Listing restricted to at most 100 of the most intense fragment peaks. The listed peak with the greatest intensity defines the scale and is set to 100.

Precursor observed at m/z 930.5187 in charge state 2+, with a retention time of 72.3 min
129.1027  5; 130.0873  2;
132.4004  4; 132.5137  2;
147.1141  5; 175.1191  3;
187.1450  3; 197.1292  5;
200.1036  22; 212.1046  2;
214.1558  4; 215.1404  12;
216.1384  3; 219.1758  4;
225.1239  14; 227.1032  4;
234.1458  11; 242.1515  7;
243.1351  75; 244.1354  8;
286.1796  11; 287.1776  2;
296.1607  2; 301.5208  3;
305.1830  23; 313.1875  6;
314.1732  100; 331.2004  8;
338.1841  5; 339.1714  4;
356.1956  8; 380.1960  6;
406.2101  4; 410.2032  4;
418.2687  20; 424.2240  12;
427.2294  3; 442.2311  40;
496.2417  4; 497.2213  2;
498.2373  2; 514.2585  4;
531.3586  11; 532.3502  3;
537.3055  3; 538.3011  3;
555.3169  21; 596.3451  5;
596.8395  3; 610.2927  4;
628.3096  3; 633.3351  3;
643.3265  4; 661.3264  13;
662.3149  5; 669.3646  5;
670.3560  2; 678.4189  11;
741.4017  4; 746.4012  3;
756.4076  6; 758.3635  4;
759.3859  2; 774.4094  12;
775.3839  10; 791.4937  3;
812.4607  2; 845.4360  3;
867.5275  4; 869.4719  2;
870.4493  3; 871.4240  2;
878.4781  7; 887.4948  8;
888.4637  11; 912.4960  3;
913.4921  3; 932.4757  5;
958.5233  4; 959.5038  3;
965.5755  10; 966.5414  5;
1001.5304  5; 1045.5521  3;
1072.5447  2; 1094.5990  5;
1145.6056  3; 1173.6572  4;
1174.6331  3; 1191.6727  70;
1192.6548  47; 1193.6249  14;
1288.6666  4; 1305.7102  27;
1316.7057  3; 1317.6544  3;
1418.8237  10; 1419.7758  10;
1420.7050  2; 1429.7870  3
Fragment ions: y1 +K 147.1141, y2 +S 234.1458, y3 +A 305.1830, y4 +I 418.2687, y5 +I 531.3586, y6 +F 678.4189, y7 +L 791.4937, y9 +SS 965.5755, y10 +E 1094.5990, y11 +P 1191.6727, y11^2 596.3451, y12 +N 1305.7102, y13 +L 1418.8237, b2 +(+27.99)-TL 243.1351, b3 +A 314.1732, b4 +Q 442.2311, b5 +L 555.3169, b6 +N 669.3646, y1-18 129.1027, y1-17 130.0873, y2-18 216.1384, y3-18 287.1776, y11-18 1173.6572, y11-17 1174.6331, y12-17 1288.6666, b2-18 225.1239, b3-18 296.1607, b4-18 424.2240, b5-18 537.3055, a2 215.1404, a3 286.1796, internal AQ 200.1036, internal NP 212.1046, internal QL-28 214.1558, internal PE 227.1032, internal QL 242.1515, internal LAQ 313.1875, internal QLN 356.1956, internal AQLN 427.2294, internal PESSLF 661.3264
Candidate: (+27.99)-TLAQLNPESSLFIIASK - good, 90%
Modified residues: formylation on the N-terminus
Elemental formula: C84H138N20O27
Calculated monoisotopic mass: 1859.0040 Da
Intensity explained: 66%
Backbone bonds with an ion: 14 of 16
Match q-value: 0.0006
Order not fixed by the main ion series: T1-L2

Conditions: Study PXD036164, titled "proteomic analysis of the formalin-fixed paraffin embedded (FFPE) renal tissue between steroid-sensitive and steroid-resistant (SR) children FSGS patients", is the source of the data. Sample species: Homo sapiens. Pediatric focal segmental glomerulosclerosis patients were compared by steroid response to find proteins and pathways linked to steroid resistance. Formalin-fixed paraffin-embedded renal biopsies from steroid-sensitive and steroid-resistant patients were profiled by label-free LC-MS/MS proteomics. Sample details: material: kidney biopsy, formalin-fixed paraffin-embedded; clinical group: focal segmental glomerulosclerosis (children). The digest was prepared with trypsin. The instrument in this experiment was Q Exactive HF; ions were fragmented by HCD.